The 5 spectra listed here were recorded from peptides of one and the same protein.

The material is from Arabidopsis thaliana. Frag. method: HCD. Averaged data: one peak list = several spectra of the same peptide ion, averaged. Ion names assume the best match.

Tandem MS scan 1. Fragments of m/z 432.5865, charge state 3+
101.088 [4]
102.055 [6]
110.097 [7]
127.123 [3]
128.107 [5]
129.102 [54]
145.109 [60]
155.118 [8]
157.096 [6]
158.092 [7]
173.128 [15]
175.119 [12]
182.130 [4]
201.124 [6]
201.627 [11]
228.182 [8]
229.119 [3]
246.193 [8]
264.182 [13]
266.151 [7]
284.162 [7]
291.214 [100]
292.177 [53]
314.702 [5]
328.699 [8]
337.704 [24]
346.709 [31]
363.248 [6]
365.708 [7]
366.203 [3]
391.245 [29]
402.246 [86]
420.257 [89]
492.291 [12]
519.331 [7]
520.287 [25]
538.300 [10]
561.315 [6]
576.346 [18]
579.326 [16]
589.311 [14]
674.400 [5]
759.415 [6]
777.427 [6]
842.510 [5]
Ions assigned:
  291.214 y1 +K[+144.1021]
  420.257 y2 +E
  576.346 y4 +GV
  292.177 b1 +[+144.1021]-F
  391.245 b2 +V
  520.287 b3 +E
  777.427 b6 +SLG
  402.246 y2-H2O
  201.627 y2-H2O++
  589.311 b4-H2O
  759.415 b6-H2O
  264.182 a1
  363.248 a2
  492.291 a3
  129.102 int. GV-CO
  157.096 int. GV
  173.128 int. SL-CO
  201.124 int. SL
  229.119 int. VE
  102.055 imm(E)
  145.109 cleaved tag
Ranked matches:
1. [+144.1021]-FVESLGVEK[+144.1021] [near certain]

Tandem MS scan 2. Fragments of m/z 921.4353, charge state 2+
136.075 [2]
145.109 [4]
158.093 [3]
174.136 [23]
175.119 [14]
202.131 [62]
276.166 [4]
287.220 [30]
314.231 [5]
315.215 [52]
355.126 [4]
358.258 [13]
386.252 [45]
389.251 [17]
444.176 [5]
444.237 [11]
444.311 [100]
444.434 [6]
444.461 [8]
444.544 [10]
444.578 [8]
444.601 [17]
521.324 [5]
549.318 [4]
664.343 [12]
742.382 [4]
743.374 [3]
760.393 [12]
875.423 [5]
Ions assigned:
  175.119 y1 +R
  276.166 y2 +T
  389.251 y3 +I
  760.393 y6 +QQD
  875.423 y7 +D
  202.131 b1 +[+144.1021]-G
  315.215 b2 +L
  386.252 b3 +A
  549.318 b4 +Y
  664.343 b5 +D
  158.093 y1-NH3
  742.382 y6-H2O
  743.374 y6-NH3
  174.136 a1
  287.220 a2
  358.258 a3
  521.324 a4
  136.075 imm(Y)
  145.109 cleaved tag
Ranked matches:
1. [+144.1021]-GLAYDTSDDQQDITR [near certain]

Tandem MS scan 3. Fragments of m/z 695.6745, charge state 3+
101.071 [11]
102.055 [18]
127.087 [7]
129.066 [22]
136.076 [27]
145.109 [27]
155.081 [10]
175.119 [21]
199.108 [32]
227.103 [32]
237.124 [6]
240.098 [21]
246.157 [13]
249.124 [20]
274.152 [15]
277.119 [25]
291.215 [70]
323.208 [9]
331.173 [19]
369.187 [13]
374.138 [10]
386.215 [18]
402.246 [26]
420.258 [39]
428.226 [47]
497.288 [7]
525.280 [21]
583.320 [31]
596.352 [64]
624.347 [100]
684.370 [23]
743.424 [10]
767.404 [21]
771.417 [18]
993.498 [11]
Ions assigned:
  291.215 y1 +K[+144.1021]
  420.258 y2 +E
  583.320 y3 +Y
  684.370 y4 +T
  274.152 b1 +[+144.1021]-E
  331.173 b2 +G
  428.226 b3 +P
  525.280 b4 +P
  624.347 b5 +V
  771.417 b6 +F
  402.246 y2-H2O
  767.404 y5-CH4SO
  993.498 y7-CH4SO
  246.157 a1
  497.288 a4
  596.352 a5
  743.424 a6
  127.087 int. GP-CO
  155.081 int. GP
  199.108 int. PE-CO
  227.103 int. PE
  249.124 int. FE-CO
  277.119 int. FE
  374.138 int. PEM[+15.9949]
  101.071 imm(Q)
  102.055 imm(E)
  136.076 imm(Y)
  145.109 cleaved tag
Ranked matches:
1. [+144.1021]-EGPPVFEQPEM[+15.9949]TYEK[+144.1021] [near certain]

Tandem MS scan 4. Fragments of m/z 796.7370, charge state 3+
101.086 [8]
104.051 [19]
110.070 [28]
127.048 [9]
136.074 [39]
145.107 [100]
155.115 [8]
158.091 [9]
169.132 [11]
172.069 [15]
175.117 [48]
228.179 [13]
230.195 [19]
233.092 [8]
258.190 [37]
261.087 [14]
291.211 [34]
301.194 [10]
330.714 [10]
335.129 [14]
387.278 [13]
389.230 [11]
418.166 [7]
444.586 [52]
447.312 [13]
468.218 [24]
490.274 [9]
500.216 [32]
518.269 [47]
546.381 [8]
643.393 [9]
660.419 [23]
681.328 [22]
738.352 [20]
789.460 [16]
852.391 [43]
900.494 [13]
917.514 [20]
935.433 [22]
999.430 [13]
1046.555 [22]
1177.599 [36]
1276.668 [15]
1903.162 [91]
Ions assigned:
  175.117 y1 +R
  447.312 y2 +K[+144.1021]
  546.381 y3 +V
  660.419 y4 +N
  330.714 y4++
  789.460 y5 +E
  917.514 y6 +Q
  1046.555 y7 +E
  1177.599 y8 +M
  1276.668 y9 +V
  258.190 b1 +[+144.1021]-L
  389.230 b2 +M
  518.269 b3 +E
  681.328 b4 +Y
  738.352 b5 +G
  852.391 b6 +N
  999.430 b7 +M[+15.9949]
  158.091 y1-NH3
  643.393 y4-NH3
  900.494 y6-NH3
  935.433 b7-CH4SO
  230.195 a1
  490.274 a3
  172.069 int. GN
  233.092 int. ME-CO
  261.087 int. ME
  335.129 int. YGN
  104.051 imm(M)
  136.074 imm(Y)
  145.107 cleaved tag
Ranked matches:
1. [+144.1021]-LMEYGNM[+15.9949]LVMEQENVK[+144.1021]R [near certain]

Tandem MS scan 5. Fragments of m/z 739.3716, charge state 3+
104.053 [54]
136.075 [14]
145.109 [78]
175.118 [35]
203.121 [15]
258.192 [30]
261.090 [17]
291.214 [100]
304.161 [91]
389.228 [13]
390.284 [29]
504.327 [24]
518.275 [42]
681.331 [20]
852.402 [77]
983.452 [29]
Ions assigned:
  291.214 y1 +K[+144.1021]
  390.284 y2 +V
  504.327 y3 +N
  258.192 b1 +[+144.1021]-L
  389.228 b2 +M
  518.275 b3 +E
  681.331 b4 +Y
  852.402 b6 +GN
  983.452 b7 +M
  261.090 int. ME
  104.053 imm(M)
  136.075 imm(Y)
  145.109 cleaved tag
Ranked matches:
1. [+144.1021]-LMEYGNMLVMEQENVK[+144.1021] [near certain]

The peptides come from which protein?
Ribulose bisphosphate carboxylase/oxygenase activase, chloroplastic (RCA, P10896).

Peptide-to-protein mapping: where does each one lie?
GLAYDTSDDQQDITR (73-87), FVESLGVEK (360-368), EGPPVFEQPEMTYEK (378-392), LMEYGNMLVMEQENVK (393-408), LMEYGNMLVMEQENVKR (393-409).

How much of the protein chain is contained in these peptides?
Coverage: 56 of 474 residues, 12%.